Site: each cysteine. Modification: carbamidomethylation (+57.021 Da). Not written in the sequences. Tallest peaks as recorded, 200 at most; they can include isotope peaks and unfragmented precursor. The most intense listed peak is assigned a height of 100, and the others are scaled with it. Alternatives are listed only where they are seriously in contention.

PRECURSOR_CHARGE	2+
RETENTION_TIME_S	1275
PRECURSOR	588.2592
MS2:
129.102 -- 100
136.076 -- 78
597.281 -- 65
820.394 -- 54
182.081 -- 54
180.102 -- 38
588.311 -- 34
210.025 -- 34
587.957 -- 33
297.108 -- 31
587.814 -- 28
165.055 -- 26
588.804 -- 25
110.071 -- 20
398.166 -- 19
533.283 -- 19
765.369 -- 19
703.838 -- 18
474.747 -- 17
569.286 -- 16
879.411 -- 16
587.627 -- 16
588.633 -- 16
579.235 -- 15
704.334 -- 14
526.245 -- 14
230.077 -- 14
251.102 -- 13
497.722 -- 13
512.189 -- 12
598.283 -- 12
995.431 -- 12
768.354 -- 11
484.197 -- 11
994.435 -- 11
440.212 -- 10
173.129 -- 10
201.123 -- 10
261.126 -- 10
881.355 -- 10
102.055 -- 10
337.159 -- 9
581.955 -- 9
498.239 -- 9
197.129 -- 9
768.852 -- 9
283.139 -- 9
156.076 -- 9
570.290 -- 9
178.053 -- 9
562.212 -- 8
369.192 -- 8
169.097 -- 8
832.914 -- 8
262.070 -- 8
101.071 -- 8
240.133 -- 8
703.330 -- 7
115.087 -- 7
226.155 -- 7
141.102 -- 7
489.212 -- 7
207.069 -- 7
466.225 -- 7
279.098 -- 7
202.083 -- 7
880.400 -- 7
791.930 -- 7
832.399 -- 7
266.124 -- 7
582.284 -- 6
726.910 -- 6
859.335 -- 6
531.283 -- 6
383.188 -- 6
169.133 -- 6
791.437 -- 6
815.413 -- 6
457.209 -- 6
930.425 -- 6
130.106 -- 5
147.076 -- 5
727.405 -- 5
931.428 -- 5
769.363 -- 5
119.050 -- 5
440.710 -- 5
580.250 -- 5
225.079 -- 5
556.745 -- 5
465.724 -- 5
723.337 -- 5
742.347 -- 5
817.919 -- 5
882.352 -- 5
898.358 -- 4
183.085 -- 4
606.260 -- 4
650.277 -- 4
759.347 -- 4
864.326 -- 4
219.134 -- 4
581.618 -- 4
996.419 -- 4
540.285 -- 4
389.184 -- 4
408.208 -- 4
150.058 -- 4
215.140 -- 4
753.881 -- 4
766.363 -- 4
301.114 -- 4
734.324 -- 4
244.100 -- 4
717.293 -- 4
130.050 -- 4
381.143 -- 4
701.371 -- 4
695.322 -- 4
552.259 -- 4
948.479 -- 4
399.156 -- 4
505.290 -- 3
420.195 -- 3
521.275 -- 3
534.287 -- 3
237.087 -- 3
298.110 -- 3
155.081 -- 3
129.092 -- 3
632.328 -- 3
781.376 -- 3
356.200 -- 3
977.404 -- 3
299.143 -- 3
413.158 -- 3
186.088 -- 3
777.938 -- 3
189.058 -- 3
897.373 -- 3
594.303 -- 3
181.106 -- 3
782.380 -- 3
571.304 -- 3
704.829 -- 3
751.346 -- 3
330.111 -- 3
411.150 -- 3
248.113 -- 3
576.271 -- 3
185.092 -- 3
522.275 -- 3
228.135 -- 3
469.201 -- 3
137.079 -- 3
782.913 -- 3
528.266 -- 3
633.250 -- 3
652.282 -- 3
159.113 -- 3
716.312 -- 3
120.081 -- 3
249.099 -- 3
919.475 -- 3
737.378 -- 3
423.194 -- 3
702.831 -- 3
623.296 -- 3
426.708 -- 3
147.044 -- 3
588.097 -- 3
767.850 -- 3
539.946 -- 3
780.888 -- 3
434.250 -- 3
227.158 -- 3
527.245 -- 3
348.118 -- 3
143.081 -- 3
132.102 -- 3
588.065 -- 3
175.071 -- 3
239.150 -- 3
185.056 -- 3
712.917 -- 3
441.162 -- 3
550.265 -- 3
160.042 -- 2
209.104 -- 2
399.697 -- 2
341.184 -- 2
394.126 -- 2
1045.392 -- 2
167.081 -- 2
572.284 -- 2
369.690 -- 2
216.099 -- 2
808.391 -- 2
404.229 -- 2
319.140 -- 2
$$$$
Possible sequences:
#1 LM(ox)QHAPANDY 99%
Calculated mass: 1174.5077 Da; Protein's organism: Homo sapiens; Neutral mass: 1174.504 Da; Order not fixed by the main ion series: L1-M2, P6-A7
Labelled peaks: {"101.071": "Imm-Q", "110.071": "Imm-H", "136.076": "Imm-Y", "137.079": "Imm-Y M+1", "182.081": "y1", "183.085": "y1 M+1", "197.129": "b2-CH4SO", "240.133": "internal APA", "261.126": "b2", "279.098": "y2-H2O", "283.139": "internal PAN", "297.108": "y2", "298.110": "y2 M+1", "299.143": "b5++", "301.114": "internal AND", "337.159": "internal QHA", "383.188": "b7++", "389.184": "b3", "394.126": "y3-NH3", "398.166": "internal PAND", "411.150": "y3", "413.158": "internal M(ox)QH", "440.212": "b8++", "440.710": "b8++ M+1", "484.197": "internal M(ox)QHA", "489.212": "b9-NH3++", "497.722": "b9++", "526.245": "b4", "527.245": "b4 M+1", "533.283": "b5-CH4SO", "534.287": "b5-CH4SO M+1", "562.212": "y5-NH3", "569.286": "a5", "570.290": "a5 M+1", "579.235": "y5", "580.250": "b5-NH3", "597.281": "b5", "598.283": "b5 M+1", "633.250": "y6-NH3", "650.277": "y6", "701.371": "b7-CH4SO", "737.378": "a7", "765.369": "b7", "815.413": "b8-CH4SO", "879.411": "b8", "898.358": "y8-NH3", "977.404": "b9-NH3", "994.435": "b9", "995.431": "b9 M+1", "1045.392": "y9-NH3"}

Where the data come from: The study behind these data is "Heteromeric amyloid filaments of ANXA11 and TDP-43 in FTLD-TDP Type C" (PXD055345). Source species: Homo sapiens. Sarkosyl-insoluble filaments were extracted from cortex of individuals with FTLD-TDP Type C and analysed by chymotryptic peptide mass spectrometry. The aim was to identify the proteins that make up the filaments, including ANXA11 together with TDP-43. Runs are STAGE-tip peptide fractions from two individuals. Proteins were cut into peptides with chymotrypsin. Note that the data were acquired on Q Exactive Plus with HCD fragmentation.